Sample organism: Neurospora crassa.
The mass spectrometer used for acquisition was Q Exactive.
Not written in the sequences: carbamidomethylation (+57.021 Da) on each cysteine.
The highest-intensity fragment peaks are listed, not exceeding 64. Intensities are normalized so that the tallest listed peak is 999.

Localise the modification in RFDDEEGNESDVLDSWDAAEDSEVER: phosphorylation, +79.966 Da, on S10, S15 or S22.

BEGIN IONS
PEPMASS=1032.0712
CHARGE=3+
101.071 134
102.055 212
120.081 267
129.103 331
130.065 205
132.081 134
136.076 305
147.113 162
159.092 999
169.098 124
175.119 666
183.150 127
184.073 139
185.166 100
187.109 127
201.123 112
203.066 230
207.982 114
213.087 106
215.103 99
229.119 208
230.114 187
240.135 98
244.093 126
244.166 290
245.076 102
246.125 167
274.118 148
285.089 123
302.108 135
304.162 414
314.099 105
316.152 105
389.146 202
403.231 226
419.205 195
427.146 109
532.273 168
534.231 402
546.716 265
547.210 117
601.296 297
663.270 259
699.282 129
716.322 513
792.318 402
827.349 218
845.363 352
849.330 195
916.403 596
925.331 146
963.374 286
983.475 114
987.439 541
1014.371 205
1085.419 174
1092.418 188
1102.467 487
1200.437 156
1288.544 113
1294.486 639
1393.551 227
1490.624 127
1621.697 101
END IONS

What is seen for y_8 at 1014.371, y_9 at 1085.419 and y_10 at 1200.437 fits S22 and does not fit S15. It is S22, and not S10, that fits y_8 at 1014.371, y_9 at 1085.419 and b_11 at 1294.486. The modified residue is S22: RFDDEEGNESDVLDSWDAAEDS(ph)EVER.

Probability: 0.99
Peak assignments:
102.055,imm E
120.081,imm F
159.092,imm W
175.119,y_1
187.109,internal-DV-CO
201.123,internal-LD-CO
203.066,internal-SD
215.103,internal-DV
229.119,internal-LD
244.093,internal-NE
245.076,internal-DE
246.125,internal-SW-CO
274.118,internal-SW
302.108,internal-WD
304.162,y_2
316.152,internal-LDS
389.146,internal-DSW
403.231,y_3
419.205,b_3
532.273,y_4
534.231,b_4
546.716,b_9(2+)
547.210,b_9(2+) 13C
601.296,y_5-H3PO4
663.270,b_5
699.282,y_5
716.322,y_6-H3PO4
792.318,b_6
845.363,y_7-H3PO4
849.330,b_7
916.403,y_8-H3PO4
925.331,y_7-H2O
963.374,b_8
987.439,y_9-H3PO4
1014.371,y_8
1085.419,y_9
1092.418,b_9
1102.467,y_10-H3PO4
1200.437,y_10
1288.544,y_11-H3PO4
1294.486,b_11
1393.551,b_12
1490.624,y_13-H3PO4